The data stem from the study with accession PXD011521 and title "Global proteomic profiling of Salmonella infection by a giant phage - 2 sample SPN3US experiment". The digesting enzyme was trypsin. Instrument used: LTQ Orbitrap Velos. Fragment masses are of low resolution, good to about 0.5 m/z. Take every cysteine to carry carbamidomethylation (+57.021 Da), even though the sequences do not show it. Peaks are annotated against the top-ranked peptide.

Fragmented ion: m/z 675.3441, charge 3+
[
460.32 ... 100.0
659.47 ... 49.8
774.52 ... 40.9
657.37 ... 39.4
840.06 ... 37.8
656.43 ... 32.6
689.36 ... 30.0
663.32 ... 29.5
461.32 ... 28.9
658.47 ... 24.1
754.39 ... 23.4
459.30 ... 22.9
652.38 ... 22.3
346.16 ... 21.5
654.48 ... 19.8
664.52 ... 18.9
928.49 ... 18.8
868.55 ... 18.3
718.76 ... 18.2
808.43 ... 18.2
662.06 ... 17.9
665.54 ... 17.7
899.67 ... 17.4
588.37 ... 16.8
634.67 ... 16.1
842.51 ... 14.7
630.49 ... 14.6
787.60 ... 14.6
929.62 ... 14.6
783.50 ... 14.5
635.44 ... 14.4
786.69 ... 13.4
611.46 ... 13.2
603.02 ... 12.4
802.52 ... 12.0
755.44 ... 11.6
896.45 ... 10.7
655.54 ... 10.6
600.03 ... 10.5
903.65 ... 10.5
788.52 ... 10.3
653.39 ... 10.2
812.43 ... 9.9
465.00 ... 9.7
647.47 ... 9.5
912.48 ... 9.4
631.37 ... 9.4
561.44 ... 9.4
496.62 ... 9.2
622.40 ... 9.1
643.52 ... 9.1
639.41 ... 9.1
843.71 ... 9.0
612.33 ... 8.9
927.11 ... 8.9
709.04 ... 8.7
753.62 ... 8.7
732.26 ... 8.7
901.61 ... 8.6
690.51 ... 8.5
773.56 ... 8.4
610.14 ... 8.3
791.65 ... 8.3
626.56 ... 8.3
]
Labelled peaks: 659.47 (b13-H2O^2+), 774.52 (b15-H2O^2+), 840.06 (b16^2+), 689.36 (y6), 459.30 (y4), 652.38 (b6), 346.16 (y3), 868.55 (b17^2+), 808.43 (b8), 588.37 (y5), 783.50 (b15^2+), 802.52 (y7), 653.39 (b6 M+1), 561.44 (b11^2+), 690.51 (y6 M+1)
Best candidate: (+26.02)-EGDPNIGVIAETLTELGNR - 0.50; (+26.02)-EGDPNLGVIAETLTELGNR - 0.25